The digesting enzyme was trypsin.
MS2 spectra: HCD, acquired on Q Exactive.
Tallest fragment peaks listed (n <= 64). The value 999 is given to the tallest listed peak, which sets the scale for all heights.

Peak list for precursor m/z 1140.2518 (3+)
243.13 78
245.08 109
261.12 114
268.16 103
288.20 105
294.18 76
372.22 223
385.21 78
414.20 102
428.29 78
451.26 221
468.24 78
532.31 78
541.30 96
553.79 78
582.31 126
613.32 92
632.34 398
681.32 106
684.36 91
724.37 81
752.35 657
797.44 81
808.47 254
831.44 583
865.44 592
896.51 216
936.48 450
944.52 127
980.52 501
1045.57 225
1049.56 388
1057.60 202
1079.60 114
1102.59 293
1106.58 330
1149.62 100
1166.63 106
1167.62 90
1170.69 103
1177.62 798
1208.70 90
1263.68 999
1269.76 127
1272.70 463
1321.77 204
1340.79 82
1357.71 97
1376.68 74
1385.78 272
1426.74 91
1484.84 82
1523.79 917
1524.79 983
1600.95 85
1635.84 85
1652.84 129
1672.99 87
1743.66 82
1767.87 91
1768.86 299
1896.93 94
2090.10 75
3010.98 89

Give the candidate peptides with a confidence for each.
* DILDSHAIALGAPTIYDEPYPSVGDLLMYLR: very strong, 99%

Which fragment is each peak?
mz,ion
245.08,int. DE
261.12,int. PY
288.20,y2
385.21,int. VGDL
451.26,y3
553.79,b11++
582.31,y4
632.34,y11++
681.32,b6
752.35,b7
808.47,y6
865.44,b8
936.48,b9
980.52,y8
1049.56,b10
1079.60,y9
1106.58,b11
1149.62,a12
1166.63,y10
1177.62,b12
1263.68,y11
1357.71,b14-H2O
1426.74,y12
1523.79,y13
1524.79,y13 iso1
1652.84,y14
1767.87,y15